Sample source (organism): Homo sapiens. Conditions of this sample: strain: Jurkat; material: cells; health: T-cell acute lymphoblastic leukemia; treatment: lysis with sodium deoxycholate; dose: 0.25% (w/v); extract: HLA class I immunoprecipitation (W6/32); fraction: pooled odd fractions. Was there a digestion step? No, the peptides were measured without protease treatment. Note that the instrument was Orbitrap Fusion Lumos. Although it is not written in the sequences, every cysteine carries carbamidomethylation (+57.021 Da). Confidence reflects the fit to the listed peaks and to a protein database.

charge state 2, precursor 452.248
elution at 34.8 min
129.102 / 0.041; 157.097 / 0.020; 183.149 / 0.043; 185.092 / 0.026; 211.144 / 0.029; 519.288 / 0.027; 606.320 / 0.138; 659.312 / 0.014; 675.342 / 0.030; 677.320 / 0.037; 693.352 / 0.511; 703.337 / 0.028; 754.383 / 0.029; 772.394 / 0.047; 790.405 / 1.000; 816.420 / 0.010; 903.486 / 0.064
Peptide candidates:
* LPSSGRSSL | very likely, 85%
* IPSSKRTD | long shot, 10%
The fragments do not clearly separate these candidates.
Modifications: none
Elemental formula: C37H66N12O14
Calculated monoisotopic mass: 902.4821 Da
Backbone bonds with an ion: 5 of 8
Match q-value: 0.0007
Residues whose order the peaks leave open: G5-S8
Fragment matches (first sequence): y(5) = 519.29 | y(6) +S = 606.32 | y(7) +S = 693.35 | y(8) +P = 790.41 | b(2) +LP = 211.14 | b(8) = 772.39 | y(7)-H2O = 675.34 | b(8)-H2O = 754.38 | a(2) = 183.15 | precursor = 903.49 | internal PS-CO = 157.10 | internal PS = 185.09